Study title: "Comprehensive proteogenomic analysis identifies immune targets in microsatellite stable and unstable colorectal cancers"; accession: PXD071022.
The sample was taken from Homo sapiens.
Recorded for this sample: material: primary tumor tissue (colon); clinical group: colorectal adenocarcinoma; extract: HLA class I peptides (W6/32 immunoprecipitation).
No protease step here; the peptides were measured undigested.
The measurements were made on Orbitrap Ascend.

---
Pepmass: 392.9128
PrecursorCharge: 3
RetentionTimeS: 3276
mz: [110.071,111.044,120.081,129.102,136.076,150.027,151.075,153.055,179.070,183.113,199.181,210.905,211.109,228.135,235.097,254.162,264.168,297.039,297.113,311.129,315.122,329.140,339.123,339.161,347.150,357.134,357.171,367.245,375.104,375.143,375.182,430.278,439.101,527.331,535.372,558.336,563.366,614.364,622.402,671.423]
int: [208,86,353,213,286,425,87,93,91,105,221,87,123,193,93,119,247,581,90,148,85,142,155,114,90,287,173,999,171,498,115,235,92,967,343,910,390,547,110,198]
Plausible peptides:
  RPLPVSPARAL - 99%
Precursor mass error: +2.3 ppm; Intensity explained: 37%; Backbone bonds with an ion: 5 of 10; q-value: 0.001; From protein: Disintegrin and metalloproteinase domain-containing protein 12 (ADAM12, O43184); Residues: 4-14; Stretches of unproven order: R1-P2, P4-V5, A8-L11
Fragment assignments:
- 367.245: b3
- 527.331: y5
- 614.364: y6
- 563.366: b5
- 535.372: a5
- 264.168: y5 2+
- 430.278: y4
- 254.162: b2